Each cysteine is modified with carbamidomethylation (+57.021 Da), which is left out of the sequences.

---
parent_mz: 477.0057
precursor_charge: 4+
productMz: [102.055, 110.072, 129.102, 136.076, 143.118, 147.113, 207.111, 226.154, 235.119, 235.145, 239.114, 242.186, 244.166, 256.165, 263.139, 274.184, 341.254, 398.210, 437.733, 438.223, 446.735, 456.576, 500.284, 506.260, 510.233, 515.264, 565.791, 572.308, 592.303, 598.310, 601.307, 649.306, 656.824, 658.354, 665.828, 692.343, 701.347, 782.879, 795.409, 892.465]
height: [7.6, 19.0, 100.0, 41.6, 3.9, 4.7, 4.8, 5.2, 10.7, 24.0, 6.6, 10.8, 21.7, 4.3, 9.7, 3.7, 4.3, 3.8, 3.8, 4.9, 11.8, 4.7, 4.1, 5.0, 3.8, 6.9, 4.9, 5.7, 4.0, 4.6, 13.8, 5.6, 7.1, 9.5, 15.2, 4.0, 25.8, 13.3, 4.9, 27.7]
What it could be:
* LKVYAEATHPHSAQQPK (0.99)
Modifications: none; Elemental formula: C85H133N25O25; Precursor mass error: +1.7 ppm; Share of listed intensity explained: 93%; Bond coverage: 13 of 16; Protein: Large ribosomal subunit protein uL13 (rplM, Q2SZ69); Protein positions: 122-138
Peaks accounted for: 129.102 is y1-H2O, 136.076 is imm(Y), 892.465 is y8, 701.347 is y13 2+, 235.145 is internal-VY-CO, 244.166 is y2, 110.072 is imm(H), 665.828 is y12 2+, 601.307 is y11 2+, 782.879 is y14 2+, 446.735 is y8 2+, 242.186 is b2, 235.119 is internal-HP, 263.139 is internal-VY, 658.354 is y6, 102.055 is imm(E), 656.824 is y12-H2O 2+, 515.264 is y9 2+, 239.114 is internal-TH, 649.306 is internal-PHSAQQ, 226.154 is y2-H2O, 506.260 is y9-H2O 2+, 438.223 is y8-NH3 2+, 795.409 is y7, 565.791 is y10 2+, 147.113 is y1, 341.254 is b3, 500.284 is y4, 692.343 is y13-H2O 2+, 592.303 is y11-H2O 2+, 437.733 is y8-H2O 2+, 398.210 is y7 2+

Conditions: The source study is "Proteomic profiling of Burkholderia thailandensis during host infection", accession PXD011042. Species in the dataset: Homo sapiens and Burkholderia thailandensis. Experimental condition: extract: total lysate (input); fraction: gel band 9. Digestion enzyme: trypsin. Data were collected on Q Exactive.